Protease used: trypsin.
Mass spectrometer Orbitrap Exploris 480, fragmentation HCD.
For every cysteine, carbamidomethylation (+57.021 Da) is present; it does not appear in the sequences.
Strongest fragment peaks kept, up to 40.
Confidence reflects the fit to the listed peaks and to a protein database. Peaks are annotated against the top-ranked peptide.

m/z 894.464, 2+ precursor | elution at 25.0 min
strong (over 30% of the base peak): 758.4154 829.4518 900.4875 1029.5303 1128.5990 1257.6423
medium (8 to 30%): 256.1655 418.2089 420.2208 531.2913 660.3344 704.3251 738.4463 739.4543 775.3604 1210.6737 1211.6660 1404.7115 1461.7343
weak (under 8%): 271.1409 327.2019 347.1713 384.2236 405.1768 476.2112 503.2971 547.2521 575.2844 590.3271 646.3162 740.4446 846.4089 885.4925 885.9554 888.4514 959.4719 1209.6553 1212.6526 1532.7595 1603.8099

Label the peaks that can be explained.
420.2208: y4; 590.3271: y6 +GL; 758.4154: y8 +PA; 829.4518: y9 +A; 900.4875: y10 +A; 1029.5303: y11 +E; 1128.5990: y12 +V; 1257.6423: y13 +E; 1404.7115: y14 +F; 1461.7343: y15 +G; 1532.7595: y16 +A; 1603.8099: y17 +A; 256.1655: b3 +AIA; 327.2019: b4 +A; 384.2236: b5 +G; 531.2913: b6 +F; 660.3344: b7 +E; 888.4514: b9 +VE; 503.2971: a6; 885.9554: prec-NH3²⁺; 347.1713: AAGF internal; 405.1768: AGFE internal

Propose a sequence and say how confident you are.
AIAAGFEVEAAPAGLGTSR (almost certain, 99%)